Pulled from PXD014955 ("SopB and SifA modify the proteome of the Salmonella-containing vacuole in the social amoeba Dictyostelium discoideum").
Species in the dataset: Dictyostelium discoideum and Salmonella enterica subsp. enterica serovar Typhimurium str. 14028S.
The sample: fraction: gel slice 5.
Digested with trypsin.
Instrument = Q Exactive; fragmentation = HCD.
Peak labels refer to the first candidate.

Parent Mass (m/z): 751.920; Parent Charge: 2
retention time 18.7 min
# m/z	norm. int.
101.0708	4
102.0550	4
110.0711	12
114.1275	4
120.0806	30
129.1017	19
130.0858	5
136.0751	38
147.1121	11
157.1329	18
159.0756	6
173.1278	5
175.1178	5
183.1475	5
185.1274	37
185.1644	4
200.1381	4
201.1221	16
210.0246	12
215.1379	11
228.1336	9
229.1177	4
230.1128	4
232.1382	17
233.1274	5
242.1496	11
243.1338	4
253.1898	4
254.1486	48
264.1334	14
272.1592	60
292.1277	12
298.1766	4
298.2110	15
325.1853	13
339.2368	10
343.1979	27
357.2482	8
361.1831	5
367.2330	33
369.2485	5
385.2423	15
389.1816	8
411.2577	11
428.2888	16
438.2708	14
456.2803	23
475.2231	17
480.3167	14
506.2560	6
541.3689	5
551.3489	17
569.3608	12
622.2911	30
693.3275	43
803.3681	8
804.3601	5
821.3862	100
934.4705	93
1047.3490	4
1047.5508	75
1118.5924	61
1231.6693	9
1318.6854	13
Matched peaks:
y1 +R: 175.1178
y2 +E(cam): 361.1831
y3 +N: 475.2231
y4 +F: 622.2911
y5 +A: 693.3275
y6 +Q: 821.3862
y7 +I: 934.4705
y8 +L: 1047.5508
y9 +A: 1118.5924
y10 +L: 1231.6693
b2 +LA: 185.1274
b3 +S: 272.1592
b4 +L: 385.2423
b5 +A: 456.2803
b6 +L: 569.3608
y6-H2O: 803.3681
y6-NH3: 804.3601
b3-H2O: 254.1486
b4-H2O: 367.2330
b5-H2O: 438.2708
b6-H2O: 551.3489
a2: 157.1329
a4: 357.2482
a6: 541.3689
int AS: 159.0756
int SL-CO: 173.1278
int SL: 201.1221
int IQ: 242.1496
int LAL: 298.2110
int ASLA: 343.1979
immonium Q: 101.0708
immonium F: 120.0806
Proposed sequence: LASLALIQAFNE(cam)R
Confidence in the match: more likely than not, 70%
Neutral mass: 1501.825 Da